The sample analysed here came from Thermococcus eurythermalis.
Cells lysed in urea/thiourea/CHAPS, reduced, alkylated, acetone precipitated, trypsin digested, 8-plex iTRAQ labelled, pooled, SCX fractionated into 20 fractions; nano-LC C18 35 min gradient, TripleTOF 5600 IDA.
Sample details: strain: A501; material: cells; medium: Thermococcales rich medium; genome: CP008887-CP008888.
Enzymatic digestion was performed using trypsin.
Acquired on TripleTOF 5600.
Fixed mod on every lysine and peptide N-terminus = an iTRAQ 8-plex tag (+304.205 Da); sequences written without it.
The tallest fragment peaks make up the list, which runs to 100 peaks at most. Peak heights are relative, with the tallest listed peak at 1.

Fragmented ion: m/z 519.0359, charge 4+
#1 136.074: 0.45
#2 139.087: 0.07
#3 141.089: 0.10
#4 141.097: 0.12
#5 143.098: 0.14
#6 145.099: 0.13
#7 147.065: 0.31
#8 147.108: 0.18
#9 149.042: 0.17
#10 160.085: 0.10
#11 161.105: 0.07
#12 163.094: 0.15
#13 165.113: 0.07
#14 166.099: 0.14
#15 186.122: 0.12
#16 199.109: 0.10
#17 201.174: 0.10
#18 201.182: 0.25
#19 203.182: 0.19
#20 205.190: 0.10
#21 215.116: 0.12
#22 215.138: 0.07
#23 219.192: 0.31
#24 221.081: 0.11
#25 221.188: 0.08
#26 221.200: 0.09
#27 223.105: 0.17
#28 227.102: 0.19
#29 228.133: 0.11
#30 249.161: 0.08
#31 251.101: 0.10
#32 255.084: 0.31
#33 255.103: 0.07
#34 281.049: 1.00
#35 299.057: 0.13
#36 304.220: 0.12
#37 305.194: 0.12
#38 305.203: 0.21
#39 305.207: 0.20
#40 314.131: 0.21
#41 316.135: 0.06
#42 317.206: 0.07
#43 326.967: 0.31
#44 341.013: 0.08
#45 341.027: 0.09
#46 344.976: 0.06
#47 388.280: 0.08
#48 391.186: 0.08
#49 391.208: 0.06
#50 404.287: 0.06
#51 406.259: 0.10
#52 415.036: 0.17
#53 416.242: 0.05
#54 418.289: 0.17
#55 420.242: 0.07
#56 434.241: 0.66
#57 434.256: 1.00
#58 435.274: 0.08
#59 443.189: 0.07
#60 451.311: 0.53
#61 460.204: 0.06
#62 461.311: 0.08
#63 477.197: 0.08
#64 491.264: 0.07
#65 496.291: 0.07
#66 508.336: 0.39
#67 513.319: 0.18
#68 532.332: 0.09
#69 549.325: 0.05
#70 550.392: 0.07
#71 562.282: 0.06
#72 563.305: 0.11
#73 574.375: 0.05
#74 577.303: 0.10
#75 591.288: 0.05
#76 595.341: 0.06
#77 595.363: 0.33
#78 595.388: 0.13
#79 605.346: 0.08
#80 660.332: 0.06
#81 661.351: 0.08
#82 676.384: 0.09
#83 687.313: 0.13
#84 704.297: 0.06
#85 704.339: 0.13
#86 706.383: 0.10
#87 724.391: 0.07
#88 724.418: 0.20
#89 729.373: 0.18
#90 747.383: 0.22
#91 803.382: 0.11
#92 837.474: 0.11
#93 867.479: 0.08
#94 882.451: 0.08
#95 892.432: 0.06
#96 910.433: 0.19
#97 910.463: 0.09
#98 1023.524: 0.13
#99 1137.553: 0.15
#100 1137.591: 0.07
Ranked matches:
* EPESYLNVLESGK	99%
Formula: C78[13C]14H149N21[15N]2O30
Calculated mass: 2072.1251 Da
Explained intensity: 28%
Cleavages seen: 9 of 12
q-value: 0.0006
Annotated peaks: 451.311 [y1], 508.336 [y2], 595.363 [y3], 724.418 [y4], 434.256 [b1], 747.383 [b4], 910.433 [b5], 1023.524 [b6], 1137.591 [b7], 729.373 [b4-H2O], 892.432 [b5-H2O], 406.259 [a1], 882.451 [a5], 314.131 [int PES], 477.197 [int PESY], 136.074 [Imm-Y]